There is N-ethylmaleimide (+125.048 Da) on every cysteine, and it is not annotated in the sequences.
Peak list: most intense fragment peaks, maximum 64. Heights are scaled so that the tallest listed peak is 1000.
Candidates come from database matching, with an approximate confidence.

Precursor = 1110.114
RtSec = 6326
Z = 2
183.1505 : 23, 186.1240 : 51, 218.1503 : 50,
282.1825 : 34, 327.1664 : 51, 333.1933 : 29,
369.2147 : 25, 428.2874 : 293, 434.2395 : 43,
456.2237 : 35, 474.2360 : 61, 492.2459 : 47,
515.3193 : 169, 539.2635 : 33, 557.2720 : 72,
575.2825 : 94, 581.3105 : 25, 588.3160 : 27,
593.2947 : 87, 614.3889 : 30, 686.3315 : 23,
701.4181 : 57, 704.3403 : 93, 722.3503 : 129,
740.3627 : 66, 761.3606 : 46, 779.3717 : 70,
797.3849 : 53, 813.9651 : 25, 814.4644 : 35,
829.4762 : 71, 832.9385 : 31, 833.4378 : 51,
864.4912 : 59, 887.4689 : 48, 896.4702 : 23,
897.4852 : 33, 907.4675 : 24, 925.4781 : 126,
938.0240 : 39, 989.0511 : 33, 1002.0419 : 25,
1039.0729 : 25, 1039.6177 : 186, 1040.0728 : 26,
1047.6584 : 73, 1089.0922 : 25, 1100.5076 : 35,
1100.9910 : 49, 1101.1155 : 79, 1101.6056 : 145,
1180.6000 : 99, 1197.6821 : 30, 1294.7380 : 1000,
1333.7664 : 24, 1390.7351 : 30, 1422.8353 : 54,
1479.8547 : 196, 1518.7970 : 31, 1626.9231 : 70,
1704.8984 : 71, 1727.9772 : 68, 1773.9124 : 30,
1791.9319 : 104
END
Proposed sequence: AATTFTFGKPSAPIGASVSPLAK, probability 0.99
Monoisotopic mass: 2218.1998 Da
Bond coverage: 15 of 22
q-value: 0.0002
Protein: Nuclear pore complex protein Nup50 (Nup50, Q7K0D8)
Location: 272-294
Protein's organism: Drosophila melanogaster
Precursor neutral mass: 2218.213 Da
Stretches of unproven order: S11-A12, P13-I14, G15-A16, P20-L21, A22-K23
Explained peaks:
y2: 218.1503
y4: 428.2874
y5: 515.3193
y6: 614.3889
y7: 701.4181
y9: 829.4762
y11: 1039.6177
y13: 1197.6821
y14: 1294.7380
y15: 1422.8353
y16: 1479.8547
y17: 1626.9231
y17^2+: 813.9651
y18: 1727.9772
y18^2+: 864.4912
y19^2+: 938.0240
y21^2+: 1039.0729
b5: 492.2459
b6: 593.2947
b7: 740.3627
b8: 797.3849
b9: 925.4781
b12: 1180.6000
b14: 1390.7351
b16: 1518.7970
b18: 1704.8984
b19: 1791.9319
b19^2+: 896.4702
b4-H2O: 327.1664
b5-H2O: 474.2360
b6-H2O: 575.2825
b7-H2O: 722.3503
b8-H2O: 779.3717
b9-H2O: 907.4675
b19-H2O: 1773.9124
b19-H2O^2+: 887.4689
a9: 897.4852
parent-NH3^2+: 1101.6056
internal GK: 186.1240
internal API: 282.1825
internal FGK: 333.1933
internal SAPI: 369.2147
internal TFGK: 434.2395
y17^2+ isotope: 814.4644

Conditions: Species sampled: Drosophila melanogaster. Sample details: strain: S2R+; material: cells; silac mix: Hakai knockdown (heavy) vs lacZ control knockdown (light), forward. The peptides come from proteins digested with trypsin. Instrument: Q Exactive Plus; fragmentation: HCD.